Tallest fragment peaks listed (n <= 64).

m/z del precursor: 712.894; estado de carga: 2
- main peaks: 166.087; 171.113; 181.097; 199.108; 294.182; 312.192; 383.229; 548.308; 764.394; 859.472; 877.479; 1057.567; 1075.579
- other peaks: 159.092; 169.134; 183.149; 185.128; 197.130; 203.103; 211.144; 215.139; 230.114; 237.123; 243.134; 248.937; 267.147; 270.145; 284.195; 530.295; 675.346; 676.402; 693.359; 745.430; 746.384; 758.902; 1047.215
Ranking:
#1 NSKTVYALPTIAF (almost certain, 99%)
Modified residues: none; Explained intensity: 89%; Backbone bonds with an ion: 7 of 12; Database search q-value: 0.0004; Source protein: Sodium-coupled neutral amino acid symporter 1 (Slc38a1, Q8K2P7); Position in protein: 270-282; Taxon: Mus musculus; Residues the ladder does not order: N1-V5, P9-T10
Assigned peaks: 166.087: y1, 171.113: internal-PT-CO, 181.097: internal-PT-H2O, 183.149: internal-LP-CO, 185.128: internal-AL, 197.130: internal-TI-H2O, 199.108: internal-PT, 211.144: internal-LP, 215.139: internal-TI, 237.123: y2, 294.182: internal-LPT-H2O, 312.192: internal-LPT, 383.229: internal-ALPT, 530.295: b5, 548.308: y5, 675.346: b6-H2O, 693.359: b6, 746.384: b7-H2O, 764.394: b7, 859.472: b8-H2O, 877.479: b8, 1057.567: b10-H2O, 1075.579: b10

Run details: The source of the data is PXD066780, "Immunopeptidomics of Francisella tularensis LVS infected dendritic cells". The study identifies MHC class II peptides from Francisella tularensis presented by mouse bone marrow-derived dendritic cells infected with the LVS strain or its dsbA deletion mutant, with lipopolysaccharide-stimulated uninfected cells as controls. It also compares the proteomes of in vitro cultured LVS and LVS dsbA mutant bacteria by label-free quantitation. No protease was added before measurement. The mass spectrometer was Q Exactive.